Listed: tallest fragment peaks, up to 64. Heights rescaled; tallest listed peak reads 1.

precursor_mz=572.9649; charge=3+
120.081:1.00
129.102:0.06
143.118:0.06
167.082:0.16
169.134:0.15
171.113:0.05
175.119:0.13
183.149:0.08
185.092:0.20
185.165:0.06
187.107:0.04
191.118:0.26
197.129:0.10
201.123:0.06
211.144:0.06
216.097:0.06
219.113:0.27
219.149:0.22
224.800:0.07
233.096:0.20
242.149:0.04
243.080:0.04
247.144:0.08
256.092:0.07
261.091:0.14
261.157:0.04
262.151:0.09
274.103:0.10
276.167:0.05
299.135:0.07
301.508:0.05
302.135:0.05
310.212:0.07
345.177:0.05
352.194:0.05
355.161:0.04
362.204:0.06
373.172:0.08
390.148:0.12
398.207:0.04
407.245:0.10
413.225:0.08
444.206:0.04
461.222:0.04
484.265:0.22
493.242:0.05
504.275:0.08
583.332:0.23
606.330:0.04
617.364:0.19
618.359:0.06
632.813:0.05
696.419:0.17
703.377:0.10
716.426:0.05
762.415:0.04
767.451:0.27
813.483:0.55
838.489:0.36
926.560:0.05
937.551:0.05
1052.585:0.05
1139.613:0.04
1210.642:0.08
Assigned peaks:
120.081 → imm F
838.489 → y8
767.451 → y7
583.332 → y5
484.265 → y4
219.149 → FV-CO internal
233.096 → a2
696.419 → y6
261.091 → b2
175.119 → y1
390.148 → b3-H2O
274.103 → ASD internal
413.225 → y3
373.172 → VASD internal
247.144 → FV internal
1210.642 → y12
256.092 → ASD-H2O internal
143.118 → VA-CO internal
1052.585 → y10
937.551 → y9
171.113 → VA internal
276.167 → y2
302.135 → SDV internal
242.149 → VAA internal
243.080 → b2-H2O
1139.613 → y11
Call: EMFVASDVAALVAHTR, confident
Monoisotopic mass: 1715.8665 Da; Mass error: +3.7 ppm; Source protein: Glutamine--fructose-6-phosphate aminotransferase [isomerizing] (glmS, A0ABY6I5J6); Order not shown by the fragments: E1-M2, F3-V4

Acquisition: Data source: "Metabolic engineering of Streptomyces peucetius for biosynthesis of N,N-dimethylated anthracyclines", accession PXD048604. The biological material was derived from Streptomyces peucetius subsp. caesius. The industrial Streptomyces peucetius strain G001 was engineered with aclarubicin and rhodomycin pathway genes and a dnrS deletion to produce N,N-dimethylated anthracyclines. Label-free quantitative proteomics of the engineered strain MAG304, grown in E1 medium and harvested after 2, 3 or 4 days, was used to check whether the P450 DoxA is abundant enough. The digest was prepared with trypsin. Run on Q Exactive HF, fragmented with HCD.